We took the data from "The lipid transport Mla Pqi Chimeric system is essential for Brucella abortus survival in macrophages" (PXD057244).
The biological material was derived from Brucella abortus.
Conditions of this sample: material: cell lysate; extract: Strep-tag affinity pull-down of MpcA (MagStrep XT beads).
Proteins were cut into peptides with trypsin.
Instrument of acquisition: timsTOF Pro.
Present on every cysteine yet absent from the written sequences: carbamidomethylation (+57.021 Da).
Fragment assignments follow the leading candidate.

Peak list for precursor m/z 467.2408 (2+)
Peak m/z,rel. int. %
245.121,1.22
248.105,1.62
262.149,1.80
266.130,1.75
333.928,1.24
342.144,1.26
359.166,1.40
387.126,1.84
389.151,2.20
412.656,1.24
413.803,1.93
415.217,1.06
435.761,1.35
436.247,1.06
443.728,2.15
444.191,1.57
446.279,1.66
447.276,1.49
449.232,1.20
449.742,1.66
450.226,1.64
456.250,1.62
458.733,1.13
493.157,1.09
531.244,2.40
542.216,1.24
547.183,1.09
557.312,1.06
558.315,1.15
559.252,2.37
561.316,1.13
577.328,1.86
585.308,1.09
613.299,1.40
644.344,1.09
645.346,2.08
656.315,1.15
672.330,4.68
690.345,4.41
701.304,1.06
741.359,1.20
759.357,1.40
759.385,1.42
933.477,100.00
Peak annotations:
y2 262.149
y4 446.279
y6 690.345
b3 359.166
b5 559.252
b6 672.330
b7 759.357
y2-NH3 245.121
y5-H2O 557.312
y7-NH3++ 415.217
b3-NH3 342.144
b5-NH3 542.216
b7-H2O 741.359
parent-NH3++ 458.733
parent 933.477
Top hit: SRDEALSR
Est. probability: 99%
Not ruled out: n/a
Modified residues: none
Formula: C36H64N14O15
Error: -0.5 ppm
Explained intensity: 74%
Bond coverage: 6 of 7
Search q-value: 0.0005
Species: Brucella abortus
Order taken from the database: S1-R2